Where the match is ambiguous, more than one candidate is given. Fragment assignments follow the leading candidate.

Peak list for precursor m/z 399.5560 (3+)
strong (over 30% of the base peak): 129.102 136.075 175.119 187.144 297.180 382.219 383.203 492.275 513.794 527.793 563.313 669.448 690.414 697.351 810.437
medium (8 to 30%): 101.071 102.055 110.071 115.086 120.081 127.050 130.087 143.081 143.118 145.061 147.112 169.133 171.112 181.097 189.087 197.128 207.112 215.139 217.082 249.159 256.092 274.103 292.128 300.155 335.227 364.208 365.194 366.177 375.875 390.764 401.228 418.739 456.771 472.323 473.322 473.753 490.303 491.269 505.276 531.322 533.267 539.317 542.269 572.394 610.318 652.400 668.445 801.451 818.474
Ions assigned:
175.12	y1
297.18	y4^2
418.74	y6^2
492.28	y7^2
527.79	y8^2
563.31	y9^2
375.88	y9^3
143.08	b2
115.09	a2
120.08	F immonium
136.08	Y immonium
Sequence: AAAFKDYRVR
Match confidence: 99%
PTMs: none
Chemical formula: C54H85N17O14
Cleavages seen: 6 of 9
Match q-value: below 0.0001
From protein: Thioredoxin domain-containing protein (Amuc_1635, B2UM11)
Protein's organism: Akkermansia muciniphila
Neutral mass: 1195.646 Da
Order not shown by the fragments: K5-D6, Y7-V9

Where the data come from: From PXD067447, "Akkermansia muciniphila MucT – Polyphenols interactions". The sample comes from Akkermansia muciniphila ATCC BAA-835. Experimental condition: strain: MucT (ATCC BAA-835); material: cells; medium: basal medium; treatment: vehicle control; time: 12 h. The protease used was trypsin. Acquisition details: instrument Orbitrap Exploris 480, fragmentation HCD.